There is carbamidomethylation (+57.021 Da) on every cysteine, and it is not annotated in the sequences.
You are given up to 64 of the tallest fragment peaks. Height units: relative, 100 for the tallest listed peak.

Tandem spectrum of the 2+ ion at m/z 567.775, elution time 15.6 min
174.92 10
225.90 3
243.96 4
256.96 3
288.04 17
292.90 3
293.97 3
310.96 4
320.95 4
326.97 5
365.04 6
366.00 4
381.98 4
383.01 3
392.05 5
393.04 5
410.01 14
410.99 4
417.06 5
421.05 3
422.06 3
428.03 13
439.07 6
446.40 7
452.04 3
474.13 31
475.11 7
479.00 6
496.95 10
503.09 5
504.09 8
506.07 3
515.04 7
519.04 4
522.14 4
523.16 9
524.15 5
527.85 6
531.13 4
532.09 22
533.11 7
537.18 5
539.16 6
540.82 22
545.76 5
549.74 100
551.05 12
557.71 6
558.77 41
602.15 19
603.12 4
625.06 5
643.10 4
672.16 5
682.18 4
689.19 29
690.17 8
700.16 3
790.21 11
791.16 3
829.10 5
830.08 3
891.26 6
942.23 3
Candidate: ENTTSQGEIR
Match confidence: 0.99
Cleavages seen: 8 of 9; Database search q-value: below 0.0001; Measured neutral mass: 1133.535 Da; Order taken from the database: E1-N2
What each peak is:
y1 174.92
b2-H2O 225.90
b2 243.96
y2 288.04
b3-H2O 326.97
y3 417.06
b4-H2O 428.03
y4 474.13
y4 M+1 475.11
b5-H2O 515.04
b5 533.11
prec-H2O^2 558.77
y5 602.15
y5 M+1 603.12
b6-H2O 643.10
y6-NH3 672.16
y6 689.19
b7-H2O 700.16
y7 790.21
y7 M+1 791.16
b8-H2O 829.10
y8 891.26
b9-H2O 942.23

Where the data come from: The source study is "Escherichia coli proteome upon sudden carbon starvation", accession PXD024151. This sample is of Escherichia coli origin. The study compares the proteome of Escherichia coli in exponential growth in LB with cells that were suddenly shifted to carbon-free M9 salts for 4 hours. Each condition has two biological replicates, analysed label-free. The peptides result from digestion with trypsin. Recorded with CID fragmentation (instrument: LTQ Orbitrap Elite). Low-resolution MS/MS; allow 0.5 m/z on fragment masses.